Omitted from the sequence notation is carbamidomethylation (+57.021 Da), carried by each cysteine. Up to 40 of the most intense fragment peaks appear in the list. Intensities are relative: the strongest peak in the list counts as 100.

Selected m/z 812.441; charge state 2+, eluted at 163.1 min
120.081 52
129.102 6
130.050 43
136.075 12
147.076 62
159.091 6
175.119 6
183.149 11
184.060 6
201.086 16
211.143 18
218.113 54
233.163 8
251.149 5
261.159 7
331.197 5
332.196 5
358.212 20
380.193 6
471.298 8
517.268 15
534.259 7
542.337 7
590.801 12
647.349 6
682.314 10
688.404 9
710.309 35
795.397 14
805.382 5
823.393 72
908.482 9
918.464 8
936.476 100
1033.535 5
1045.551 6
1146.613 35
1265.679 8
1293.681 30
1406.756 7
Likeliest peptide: DNTIEHLLPLFLAQ
ID confidence: confident
Other candidates: none
Modified residues: none | Molecular formula: C75H118N18O22 | Intensity explained: 91% | Cleavages seen: 8 of 13 | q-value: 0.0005 | Protein match: Serine/threonine-protein phosphatase 2A 65 kDa regulatory subunit A alpha isoform (Ppp2r1a, Q76MZ3) | Location: 359-372 | Neutral mass: 1622.867 Da | Specificity: one end was not made by the enzyme
Fragment assignments: 120.081 (imm. F); 130.050 (y1-NH3); 147.076 (y1); 183.149 (int(LP-CO)); 201.086 (y2-NH3); 211.143 (int(LP)); 218.113 (y2); 233.163 (int(LF-CO)); 251.149 (int(HL)); 261.159 (int(LF)); 331.197 (y3); 332.196 (int(FLA)); 358.212 (int(PLF)); 380.193 (int(IEH)); 471.298 (int(LPLF)); 517.268 (b9^2); 647.349 (b11^2); 682.314 (a6); 688.404 (y6); 710.309 (b6); 795.397 (a7); 805.382 (b7-H2O); 823.393 (b7); 908.482 (a8); 918.464 (b8-H2O); 936.476 (b8); 1033.535 (b9); 1146.613 (b10); 1265.679 (a11); 1293.681 (b11); 1406.756 (b12)

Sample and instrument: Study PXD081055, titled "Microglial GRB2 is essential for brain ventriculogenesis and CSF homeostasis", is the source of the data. Sample: Mus musculus. Recorded for this sample: material: whole brain; genotype: wild type (Grb2 fl/fl control). The protease used was trypsin. Spectra were acquired by HCD fragmentation; the instrument was Q Exactive Plus.